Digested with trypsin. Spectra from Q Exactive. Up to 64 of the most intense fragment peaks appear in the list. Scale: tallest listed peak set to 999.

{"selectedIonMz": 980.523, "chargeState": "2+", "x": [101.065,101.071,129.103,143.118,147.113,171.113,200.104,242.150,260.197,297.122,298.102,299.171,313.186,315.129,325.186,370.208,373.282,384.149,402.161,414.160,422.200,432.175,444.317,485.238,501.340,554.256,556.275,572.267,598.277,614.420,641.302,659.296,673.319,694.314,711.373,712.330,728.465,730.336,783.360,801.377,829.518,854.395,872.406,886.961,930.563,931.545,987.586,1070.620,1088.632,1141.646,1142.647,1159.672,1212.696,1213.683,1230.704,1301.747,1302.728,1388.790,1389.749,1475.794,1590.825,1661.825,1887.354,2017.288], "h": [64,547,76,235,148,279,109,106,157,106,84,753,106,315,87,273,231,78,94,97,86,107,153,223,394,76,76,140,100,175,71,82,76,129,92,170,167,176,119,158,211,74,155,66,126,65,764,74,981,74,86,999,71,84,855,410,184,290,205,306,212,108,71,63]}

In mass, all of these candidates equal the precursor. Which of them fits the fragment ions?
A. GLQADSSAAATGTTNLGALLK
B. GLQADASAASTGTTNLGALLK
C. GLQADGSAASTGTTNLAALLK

Answer: A (GLQADSSAAATGTTNLGALLK). Number of matched b and y ions: 26 for A, 19 for B and 10 for C.

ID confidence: very high
What each peak is: 101.071 imm. Q, 129.103 y1-H2O, 143.118 a2, 147.113 y1, 171.113 b2, 200.104 internal QA, 242.150 internal LQ, 260.197 y2, 299.171 b3, 313.186 internal LQA, 315.129 internal QAD, 370.208 b4, 373.282 y3, 402.161 internal QADS, 444.317 y4, 485.238 b5, 501.340 y5, 554.256 b6-H2O, 572.267 b6, 614.420 y6, 659.296 b7, 712.330 b8-H2O, 728.465 y7, 730.336 b8, 783.360 b9-H2O, 801.377 b9, 829.518 y8, 854.395 b10-H2O, 872.406 b10, 886.961 y19-NH3 2+, 930.563 y9, 987.586 y10, 1070.620 y11-H2O, 1088.632 y11, 1141.646 y12-H2O, 1142.647 y12-NH3, 1159.672 y12, 1212.696 y13-H2O, 1213.683 y13-NH3, 1230.704 y13, 1301.747 y14, 1388.790 y15, 1475.794 y16, 1590.825 y17